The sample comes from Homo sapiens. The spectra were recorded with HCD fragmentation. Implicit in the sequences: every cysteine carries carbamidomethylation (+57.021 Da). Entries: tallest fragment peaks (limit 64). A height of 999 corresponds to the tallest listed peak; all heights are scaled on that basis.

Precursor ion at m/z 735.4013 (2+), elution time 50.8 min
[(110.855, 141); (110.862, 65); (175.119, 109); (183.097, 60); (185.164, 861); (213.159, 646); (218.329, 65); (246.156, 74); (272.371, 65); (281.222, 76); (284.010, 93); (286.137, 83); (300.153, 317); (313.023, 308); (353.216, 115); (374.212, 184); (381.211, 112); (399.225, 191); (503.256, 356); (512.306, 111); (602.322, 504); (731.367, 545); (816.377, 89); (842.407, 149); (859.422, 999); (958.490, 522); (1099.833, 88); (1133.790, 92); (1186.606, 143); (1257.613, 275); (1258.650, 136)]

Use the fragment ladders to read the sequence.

Taking the precursor at m/z 735.4013 with its charge of 2+, we get a neutral mass of 1468.788 Da.

y ladder, read from the C-terminal end, beginning with water plus a proton (19.018):
y1 175.119: +156.101 = R
y2 246.156: +71.037 = A
y3 374.212: +128.056 = Q
y4 503.256: +129.044 = perhaps E
y5 602.322: +99.066 = V
y6 731.367: +129.045 = E
y7 859.422: +128.055 = Q
y8 958.490: +99.068 = V
y10 1186.606: +228.116 = a mass that would fit D + L/I, or E + V
The whole peptide (MH+) lies 283.19 above the last y ion, matching residues left unassigned

For the b series, read from the N-terminus and start from a proton (1.007):
b2 213.159: +212.152 = a mass that would fit L/I + V
b? 399.225: +186.066 = a mass that would fit W, or A + D, or E + G
b? 512.306: +113.081 = L/I

Across the two ladders, b 213.159 to the complement of y 1186.606: 71.04 = A
Across the two ladders, b 399.225 to the complement of y 1186.606: 115.03 = D

These steps get as far as <212.152>ADLVQEV<129.044>QAR, leaving the gaps open. Each L may be isoleucine.

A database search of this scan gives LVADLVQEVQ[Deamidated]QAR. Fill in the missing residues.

- LV: calculated 212.152, observed 212.152
- Q[Deamidated]: calculated 129.043, observed 129.044
Total: 1468.789 Da calculated, 1468.788 Da from the precursor.

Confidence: highly likely
Alternatives: LVADLVQEVQQ[Deamidated]AR (less likely)
Assigned peaks (top candidate):
* 859.422 = y7
* 185.164 = a2
* 213.159 = b2
* 731.367 = y6
* 958.490 = y8
* 602.322 = y5
* 503.256 = y4
* 300.153 = internal ADL
* 399.225 = b4
* 374.212 = y3
* 842.407 = y7-NH3
* 1186.606 = y10
* 381.211 = b4-H2O
* 512.306 = b5
* 175.119 = y1
* 286.137 = internal VAD
* 246.156 = y2